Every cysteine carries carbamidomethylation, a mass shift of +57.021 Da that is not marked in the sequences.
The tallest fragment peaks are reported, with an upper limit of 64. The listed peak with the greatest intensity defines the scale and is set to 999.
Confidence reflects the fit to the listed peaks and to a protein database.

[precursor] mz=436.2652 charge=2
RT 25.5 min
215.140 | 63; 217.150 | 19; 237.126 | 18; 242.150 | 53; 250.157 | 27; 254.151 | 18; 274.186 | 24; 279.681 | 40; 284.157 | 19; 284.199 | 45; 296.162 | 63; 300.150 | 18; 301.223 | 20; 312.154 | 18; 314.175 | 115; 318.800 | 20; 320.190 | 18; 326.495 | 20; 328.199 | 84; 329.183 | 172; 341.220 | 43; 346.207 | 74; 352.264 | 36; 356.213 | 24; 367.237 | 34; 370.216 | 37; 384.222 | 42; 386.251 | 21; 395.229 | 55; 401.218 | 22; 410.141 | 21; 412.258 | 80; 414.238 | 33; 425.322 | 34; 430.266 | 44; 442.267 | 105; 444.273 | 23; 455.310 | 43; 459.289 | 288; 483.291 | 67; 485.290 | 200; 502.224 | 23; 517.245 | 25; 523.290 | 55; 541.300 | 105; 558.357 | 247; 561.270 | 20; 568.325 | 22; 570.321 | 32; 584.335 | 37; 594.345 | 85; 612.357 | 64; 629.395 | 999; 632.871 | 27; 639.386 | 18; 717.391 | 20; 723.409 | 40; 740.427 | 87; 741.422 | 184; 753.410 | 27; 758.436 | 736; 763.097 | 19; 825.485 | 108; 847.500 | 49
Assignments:
mz,ion
346.21,y3
459.29,y4
558.36,y5
279.68,y5++
629.40,y6
758.44,y7
329.18,y3-NH3
442.27,y4-NH3
740.43,y7-H2O
296.16,b3-H2O
395.23,b4-H2O
215.14,a2
242.15,int. LQ
Assignment: LEAVLQAK
Confidence: 99%
Calculated mass: 870.5175 Da
Intensity explained: 57%
Backbone bonds with an ion: 5 of 7
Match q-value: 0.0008
Residues the ladder does not order: Q6-K8

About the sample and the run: Cleavage enzyme: trypsin. For these measurements the instrument was timsTOF Pro.